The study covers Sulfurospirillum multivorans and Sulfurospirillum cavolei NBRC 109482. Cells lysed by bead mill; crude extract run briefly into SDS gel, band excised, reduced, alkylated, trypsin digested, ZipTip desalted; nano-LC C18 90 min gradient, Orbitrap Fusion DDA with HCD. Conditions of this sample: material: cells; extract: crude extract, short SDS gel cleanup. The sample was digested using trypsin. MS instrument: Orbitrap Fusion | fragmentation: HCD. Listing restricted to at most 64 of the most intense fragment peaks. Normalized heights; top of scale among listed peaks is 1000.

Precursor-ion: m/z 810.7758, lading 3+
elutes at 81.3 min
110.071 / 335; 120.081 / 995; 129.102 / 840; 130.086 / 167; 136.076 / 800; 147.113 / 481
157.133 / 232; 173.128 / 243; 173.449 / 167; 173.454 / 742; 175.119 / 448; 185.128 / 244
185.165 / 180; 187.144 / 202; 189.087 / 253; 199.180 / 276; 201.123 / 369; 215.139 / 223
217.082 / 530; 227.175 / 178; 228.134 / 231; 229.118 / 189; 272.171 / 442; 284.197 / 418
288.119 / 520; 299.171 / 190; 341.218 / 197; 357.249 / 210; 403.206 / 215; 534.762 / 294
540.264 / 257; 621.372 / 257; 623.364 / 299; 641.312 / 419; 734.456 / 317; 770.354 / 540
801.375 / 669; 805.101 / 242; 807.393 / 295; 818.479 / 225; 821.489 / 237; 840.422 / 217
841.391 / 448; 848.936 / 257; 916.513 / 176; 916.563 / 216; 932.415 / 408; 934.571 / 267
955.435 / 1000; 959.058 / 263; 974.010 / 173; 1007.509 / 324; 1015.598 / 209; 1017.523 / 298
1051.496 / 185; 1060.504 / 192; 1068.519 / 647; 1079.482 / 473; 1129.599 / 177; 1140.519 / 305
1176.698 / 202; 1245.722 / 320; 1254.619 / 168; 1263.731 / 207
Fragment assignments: 175.119 [y1], 403.206 [y3], 540.264 [y4], 641.312 [y5], 770.354 [y6], 841.391 [y7], 955.435 [y8], 1068.519 [y9], 534.762 [y9++], 1254.619 [y11], 848.936 [y15++], 974.010 [y17++], 1017.523 [y18++], 284.197 [b3], 621.372 [b6], 734.456 [b7], 821.489 [b8], 934.571 [b9], 1176.698 [b11], 1263.731 [b12], 1051.496 [y9-NH3], 840.422 [y15-NH3++], 916.563 [b9-H2O], 1245.722 [b12-H2O], 623.364 [b12-H2O++], 805.101 [precursor-NH3+++], 173.128 [internal IS-CO], 189.087 [internal ES-CO], 199.180 [internal LI-CO], 201.123 [internal IS], 217.082 [internal ES], 227.175 [internal LI], 228.134 [internal LN], 299.171 [internal LNA], 110.071 [immonium H]
Leading candidate: LGLISHISILESVLNAETHNNR
Estimated confidence: very high, 99%
Calculated monoisotopic mass: 2429.3027 Da; Matched intensity: 51%; Bonds covered: 17 of 21; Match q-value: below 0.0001; Protein's organism: Sulfurospirillum multivorans; Stretches of unproven order: L1-L3, L10-E11